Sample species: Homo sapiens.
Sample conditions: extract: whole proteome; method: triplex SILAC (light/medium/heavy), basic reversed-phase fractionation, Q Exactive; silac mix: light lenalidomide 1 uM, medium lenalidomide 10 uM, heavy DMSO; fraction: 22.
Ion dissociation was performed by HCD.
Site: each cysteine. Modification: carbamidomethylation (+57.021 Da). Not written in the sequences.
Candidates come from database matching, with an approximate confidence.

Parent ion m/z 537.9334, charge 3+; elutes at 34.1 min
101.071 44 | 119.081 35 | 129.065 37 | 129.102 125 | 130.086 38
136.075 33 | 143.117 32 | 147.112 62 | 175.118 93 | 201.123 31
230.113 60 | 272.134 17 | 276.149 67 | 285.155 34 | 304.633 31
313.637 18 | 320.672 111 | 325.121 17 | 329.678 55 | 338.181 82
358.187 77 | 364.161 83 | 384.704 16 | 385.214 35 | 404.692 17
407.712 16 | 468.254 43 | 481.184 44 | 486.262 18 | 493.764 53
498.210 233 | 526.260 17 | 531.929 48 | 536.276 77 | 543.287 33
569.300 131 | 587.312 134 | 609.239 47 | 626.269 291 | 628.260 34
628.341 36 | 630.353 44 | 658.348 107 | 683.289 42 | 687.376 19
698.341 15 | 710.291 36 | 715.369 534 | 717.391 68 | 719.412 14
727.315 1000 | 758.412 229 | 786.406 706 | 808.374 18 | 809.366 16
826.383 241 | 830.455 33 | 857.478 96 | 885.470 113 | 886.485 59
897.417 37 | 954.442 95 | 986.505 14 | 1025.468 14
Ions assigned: [(175.12, "y1"), (338.18, "y2"), (498.21, "y3"), (626.27, "y4"), (313.64, "y4^2+"), (727.32, "y5"), (364.16, "y5^2+"), (826.38, "y6"), (897.42, "y7"), (954.44, "y8"), (1025.47, "y9"), (272.13, "b2"), (385.21, "b3"), (486.26, "b4"), (587.31, "b5"), (658.35, "b6"), (329.68, "b6^2+"), (715.37, "b7"), (358.19, "b7^2+"), (786.41, "b8"), (885.47, "b9"), (493.76, "b10^2+"), (481.18, "y3-17"), (609.24, "y4-17"), (710.29, "y5-17"), (808.37, "y6-18"), (404.69, "y6-18^2+"), (468.25, "b4-18"), (569.30, "b5-18"), (285.16, "b5-18^2+"), (320.67, "b6-18^2+"), (698.34, "b7-17"), (384.70, "b8-18^2+"), (630.35, "a6"), (687.38, "a7"), (758.41, "a8"), (857.48, "a9"), (531.93, "parent-18^3+"), (129.07, "internal AG"), (201.12, "internal VT"), (230.11, "internal TQ"), (101.07, "imm Q"), (136.08, "imm Y")]
Potential peptides:
1) RDLTTAGAVTQCYR 0.99
PTMs: only the fixed ones | Formula: C66H110N22O23S | Monoisotopic mass: 1610.7835 Da | Protein's organism: Homo sapiens